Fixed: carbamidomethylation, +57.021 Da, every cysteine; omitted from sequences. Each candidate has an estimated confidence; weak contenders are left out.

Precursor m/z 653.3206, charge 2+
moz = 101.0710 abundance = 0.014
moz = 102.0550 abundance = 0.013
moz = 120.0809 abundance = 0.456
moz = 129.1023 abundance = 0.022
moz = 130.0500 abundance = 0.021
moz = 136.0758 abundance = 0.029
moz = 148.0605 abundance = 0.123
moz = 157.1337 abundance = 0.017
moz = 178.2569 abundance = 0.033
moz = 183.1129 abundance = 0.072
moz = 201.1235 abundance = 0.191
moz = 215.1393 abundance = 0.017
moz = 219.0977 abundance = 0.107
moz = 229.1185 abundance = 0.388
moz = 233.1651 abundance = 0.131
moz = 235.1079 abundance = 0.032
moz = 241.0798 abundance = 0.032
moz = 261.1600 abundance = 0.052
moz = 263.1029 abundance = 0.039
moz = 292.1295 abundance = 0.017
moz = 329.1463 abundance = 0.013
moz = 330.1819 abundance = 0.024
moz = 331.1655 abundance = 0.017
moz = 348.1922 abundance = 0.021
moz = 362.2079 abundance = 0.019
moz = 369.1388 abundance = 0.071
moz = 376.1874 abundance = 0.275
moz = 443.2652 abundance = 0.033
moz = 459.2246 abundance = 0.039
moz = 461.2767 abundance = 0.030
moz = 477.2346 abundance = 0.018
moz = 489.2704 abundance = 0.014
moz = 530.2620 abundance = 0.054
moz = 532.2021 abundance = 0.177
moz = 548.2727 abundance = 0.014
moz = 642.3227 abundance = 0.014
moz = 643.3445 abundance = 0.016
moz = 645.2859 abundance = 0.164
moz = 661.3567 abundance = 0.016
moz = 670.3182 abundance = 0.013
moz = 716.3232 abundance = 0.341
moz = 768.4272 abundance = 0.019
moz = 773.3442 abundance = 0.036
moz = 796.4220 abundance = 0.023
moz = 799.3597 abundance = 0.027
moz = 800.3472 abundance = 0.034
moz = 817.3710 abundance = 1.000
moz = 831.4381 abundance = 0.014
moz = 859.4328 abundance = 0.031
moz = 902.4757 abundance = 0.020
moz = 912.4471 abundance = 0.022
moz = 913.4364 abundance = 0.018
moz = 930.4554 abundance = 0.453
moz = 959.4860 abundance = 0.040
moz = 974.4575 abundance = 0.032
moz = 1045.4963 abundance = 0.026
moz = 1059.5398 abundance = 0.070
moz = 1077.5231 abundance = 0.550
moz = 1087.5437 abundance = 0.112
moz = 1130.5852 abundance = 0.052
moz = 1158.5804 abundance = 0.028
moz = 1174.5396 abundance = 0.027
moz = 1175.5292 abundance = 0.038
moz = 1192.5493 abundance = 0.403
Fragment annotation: nothing assigned
Potential peptides: no reliable match
Neutral mass: 1304.627 Da

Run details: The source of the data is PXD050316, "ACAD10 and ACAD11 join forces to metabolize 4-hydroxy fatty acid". The sample under study is from Homo sapiens. Digestion was done with Glu-C. Fragment spectra were generated by HCD and measured on Orbitrap Fusion Lumos.